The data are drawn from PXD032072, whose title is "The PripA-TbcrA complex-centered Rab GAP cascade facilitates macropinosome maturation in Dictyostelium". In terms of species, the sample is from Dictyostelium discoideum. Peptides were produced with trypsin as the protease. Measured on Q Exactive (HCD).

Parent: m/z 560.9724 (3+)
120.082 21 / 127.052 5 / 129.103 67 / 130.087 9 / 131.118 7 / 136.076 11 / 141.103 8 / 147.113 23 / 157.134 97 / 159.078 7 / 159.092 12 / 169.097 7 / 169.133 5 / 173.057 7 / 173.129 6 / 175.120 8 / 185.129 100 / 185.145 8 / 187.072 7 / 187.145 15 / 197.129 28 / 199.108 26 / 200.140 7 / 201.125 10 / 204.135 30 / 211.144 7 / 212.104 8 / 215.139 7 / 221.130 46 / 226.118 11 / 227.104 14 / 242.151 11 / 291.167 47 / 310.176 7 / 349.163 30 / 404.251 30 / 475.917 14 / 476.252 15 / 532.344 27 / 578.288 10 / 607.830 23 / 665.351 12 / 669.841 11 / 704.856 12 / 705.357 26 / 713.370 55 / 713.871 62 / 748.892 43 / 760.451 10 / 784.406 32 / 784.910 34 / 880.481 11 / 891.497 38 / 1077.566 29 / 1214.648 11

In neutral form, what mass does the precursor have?
Subtract 1.00728 from the m/z and multiply the result by 3: 1679.895 Da.

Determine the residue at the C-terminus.
Lysine (K).

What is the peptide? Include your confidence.
LAAPNHWMLDKLSGK
Confidence: near certain

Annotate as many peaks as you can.
y1-18 129.103
y1-17 130.087
internal AP-28 141.103
y1 147.113
a2 157.134
immonium W 159.092
internal AP 169.097
internal LS-28 173.129
b2 185.129
internal LS 201.125
y2 204.135
internal PN 212.104
y3 291.167
internal PNH 349.163
y4 404.251
y12^3 475.917
y12^3 iso1 476.252
y5 532.344
y10^2 607.830
y12-17^2 704.856
y12^2 713.370
y12^2 iso1 713.871
y13^2 748.892
y7 760.451
y14^2 784.406
y14^2 iso1 784.910
y8 891.497
y9 1077.566
y10 1214.648